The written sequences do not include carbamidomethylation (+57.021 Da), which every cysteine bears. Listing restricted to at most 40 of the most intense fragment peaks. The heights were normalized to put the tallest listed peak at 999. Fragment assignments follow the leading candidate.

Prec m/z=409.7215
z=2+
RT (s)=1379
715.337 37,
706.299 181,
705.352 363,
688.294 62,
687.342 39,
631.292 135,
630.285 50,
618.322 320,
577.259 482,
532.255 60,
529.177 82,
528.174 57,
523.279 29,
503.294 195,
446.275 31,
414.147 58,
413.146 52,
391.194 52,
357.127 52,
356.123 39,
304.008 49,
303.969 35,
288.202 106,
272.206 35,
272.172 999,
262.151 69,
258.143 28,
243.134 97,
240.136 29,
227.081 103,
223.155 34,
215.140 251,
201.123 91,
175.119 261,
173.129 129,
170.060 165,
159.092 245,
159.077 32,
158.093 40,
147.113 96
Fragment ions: 175.119 y1 +R | 288.202 y2 +L | 446.275 y4 +SA | 503.294 y5 +G | 618.322 y6 +D | 705.352 y7 +S | 201.123 b2 +LS | 158.093 y1-NH3 | 687.342 y7-H2O | 173.129 a2
Putative peptide: LSDGSALR
ID confidence: 98%
Share of listed intensity explained: 30%; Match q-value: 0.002; Protein: COMM domain-containing protein 5 (COMMD5, Q5E9K1); Protein positions: 182-189; Species: Bos taurus; Order not fixed by the main ion series: S5-A6

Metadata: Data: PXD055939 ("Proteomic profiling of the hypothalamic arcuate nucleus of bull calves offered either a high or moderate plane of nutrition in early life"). Sample: Bos taurus. Experimental condition: material: hypothalamic arcuate nucleus. Proteolysis: trypsin. MS instrument: Q Exactive HF | fragmentation: HCD.